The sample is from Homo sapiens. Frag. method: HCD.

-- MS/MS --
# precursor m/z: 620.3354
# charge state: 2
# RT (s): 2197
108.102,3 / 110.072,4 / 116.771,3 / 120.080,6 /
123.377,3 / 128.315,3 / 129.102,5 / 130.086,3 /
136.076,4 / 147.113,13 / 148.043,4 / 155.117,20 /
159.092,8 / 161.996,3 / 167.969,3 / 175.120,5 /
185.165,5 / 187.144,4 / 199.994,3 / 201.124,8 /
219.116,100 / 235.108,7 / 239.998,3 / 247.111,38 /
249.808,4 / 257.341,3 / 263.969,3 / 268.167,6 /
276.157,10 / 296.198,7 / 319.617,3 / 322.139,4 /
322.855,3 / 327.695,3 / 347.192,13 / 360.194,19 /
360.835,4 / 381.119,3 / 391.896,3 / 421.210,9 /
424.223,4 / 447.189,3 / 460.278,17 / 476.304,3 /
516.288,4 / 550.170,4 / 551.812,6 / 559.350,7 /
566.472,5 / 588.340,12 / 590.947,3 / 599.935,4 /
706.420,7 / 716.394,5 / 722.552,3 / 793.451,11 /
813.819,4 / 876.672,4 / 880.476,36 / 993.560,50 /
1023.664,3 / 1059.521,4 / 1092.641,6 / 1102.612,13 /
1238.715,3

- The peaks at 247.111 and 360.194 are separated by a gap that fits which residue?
  Difference 113.083, in line with leucine or isoleucine (L/I) (residue mass 113.084).

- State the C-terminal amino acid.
  Lysine [K].

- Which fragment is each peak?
  imm. F 120.080 | y1-H2O 129.102 | y1-NH3 130.086 | y1 147.113 | int. LS 201.124 | a2 219.116 | int. SF 235.108 | b2 247.111 | y2 276.157 | b3-CH4SO 296.198 | int. SSF 322.139 | y3 347.192 | b3 360.194 | int. SSFV 421.210 | y4 460.278 | y5 559.350 | precursor-CH4SO 2+ 588.340 | y6 706.420 | b7-CH4SO 716.394 | y7 793.451 | y8 880.476 | y9 993.560 | y10 1092.641

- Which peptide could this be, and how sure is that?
  M[Oxidation]VLSSFVLAEK
Posterior probability: 0.99
Competing matches: none in contention

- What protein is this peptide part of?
  Fatty acid synthase (FASN, P49327), residues 2104 to 2114.

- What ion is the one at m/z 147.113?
  The peak at m/z 147.113 belongs to y1, i.e. the last residue (K), charge 1+.